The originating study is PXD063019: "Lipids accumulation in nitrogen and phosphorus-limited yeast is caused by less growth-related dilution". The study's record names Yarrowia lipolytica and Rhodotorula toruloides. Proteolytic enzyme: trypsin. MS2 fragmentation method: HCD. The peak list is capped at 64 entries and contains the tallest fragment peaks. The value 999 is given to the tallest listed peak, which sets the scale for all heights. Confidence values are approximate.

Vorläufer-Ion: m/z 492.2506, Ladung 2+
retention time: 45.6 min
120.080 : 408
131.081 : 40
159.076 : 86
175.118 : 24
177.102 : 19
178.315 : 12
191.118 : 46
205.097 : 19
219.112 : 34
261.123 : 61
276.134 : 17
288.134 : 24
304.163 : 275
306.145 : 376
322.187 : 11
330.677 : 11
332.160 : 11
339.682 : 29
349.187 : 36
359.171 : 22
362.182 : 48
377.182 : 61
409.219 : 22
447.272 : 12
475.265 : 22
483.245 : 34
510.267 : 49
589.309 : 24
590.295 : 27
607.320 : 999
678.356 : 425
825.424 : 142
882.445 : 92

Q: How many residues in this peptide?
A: Residue count: 9.

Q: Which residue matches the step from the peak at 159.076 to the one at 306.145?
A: Between the peaks lies a gap of 147.069, matching phenylalanine (F), for which the residue mass is 147.068.

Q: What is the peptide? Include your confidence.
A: TGFAPTSFR
Assignment confidence: 99%

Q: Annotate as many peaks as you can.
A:
mz,ion
120.080,imm. F
131.081,a2
159.076,b2
175.118,y1
177.102,int. GF-CO
191.118,int. FA-CO
205.097,int. GF
219.112,int. FA
276.134,int. GFA
288.134,b3-H2O
304.163,y5^2
306.145,b3
322.187,y2
330.677,y6-H2O^2
339.682,y6^2
349.187,a4
359.171,b4-H2O
377.182,b4
409.219,y3
483.245,prec-H2O^2
510.267,y4
589.309,y5-H2O
590.295,y5-NH3
607.320,y5
678.356,y6
825.424,y7
882.445,y8